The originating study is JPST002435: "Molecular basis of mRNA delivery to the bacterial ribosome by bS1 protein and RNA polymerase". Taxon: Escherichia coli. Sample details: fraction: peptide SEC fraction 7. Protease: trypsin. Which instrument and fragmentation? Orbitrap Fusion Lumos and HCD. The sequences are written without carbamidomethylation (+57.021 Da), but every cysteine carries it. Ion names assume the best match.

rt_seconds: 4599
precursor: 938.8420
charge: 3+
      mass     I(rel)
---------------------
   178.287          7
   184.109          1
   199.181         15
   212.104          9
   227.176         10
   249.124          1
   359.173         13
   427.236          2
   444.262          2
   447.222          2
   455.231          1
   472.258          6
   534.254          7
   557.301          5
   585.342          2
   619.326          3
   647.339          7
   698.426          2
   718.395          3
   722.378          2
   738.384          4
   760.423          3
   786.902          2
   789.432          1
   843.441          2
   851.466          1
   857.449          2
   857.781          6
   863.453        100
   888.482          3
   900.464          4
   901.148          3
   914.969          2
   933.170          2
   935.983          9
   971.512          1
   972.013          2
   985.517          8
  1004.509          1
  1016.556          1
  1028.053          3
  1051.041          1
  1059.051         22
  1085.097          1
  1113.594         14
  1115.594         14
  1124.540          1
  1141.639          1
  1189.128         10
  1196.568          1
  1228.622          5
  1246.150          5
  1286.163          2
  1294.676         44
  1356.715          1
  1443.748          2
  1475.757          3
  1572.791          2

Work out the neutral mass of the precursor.
The neutral mass is 2813.504 Da, from (m/z − 1.00728) × 3.

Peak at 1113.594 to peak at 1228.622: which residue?
The gap amounts to 115.028; the matching residue is aspartate (D) at residue mass 115.027.

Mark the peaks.
- y4, 447.22
- y5 +S, 534.25
- y6 +I, 647.34
- y7 +I, 760.42
- y8 +Q, 888.48
- y10 +PQ, 1113.59
- y10++, 557.30
- y11 +D, 1228.62
- y12 +K, 1356.72
- y13 +S, 1443.75
- y13++, 722.38
- y14 +E, 1572.79
- y14++, 786.90
- y15++ +I, 843.44
- y16++ +N, 900.46
- y17++ +A, 935.98
- y18++ +V, 985.52
- y19++ +F, 1059.05
- y20++ +I, 1115.59
- y21++ +F, 1189.13
- y22++ +N, 1246.15
- y23++ +P, 1294.68
- y23+++, 863.45
- y24+++ +L, 901.15
- b2 +LL, 227.18
- b5 +PNF, 585.34
- b6 +I, 698.43
- b15++, 851.47
- b18++ +PQQ, 1028.05
- y23-NH3++, 1286.16
- a2, 199.18
- p-NH3+++, 933.17
- internal PN-CO, 184.11
- internal PN, 212.10
- internal PNF, 359.17
- internal LPNF, 472.26
- internal PNFIF, 619.33
- internal PNFIFV, 718.40

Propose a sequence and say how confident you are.
LLPNFIFVANIESKDPQQIISGNEK (very high)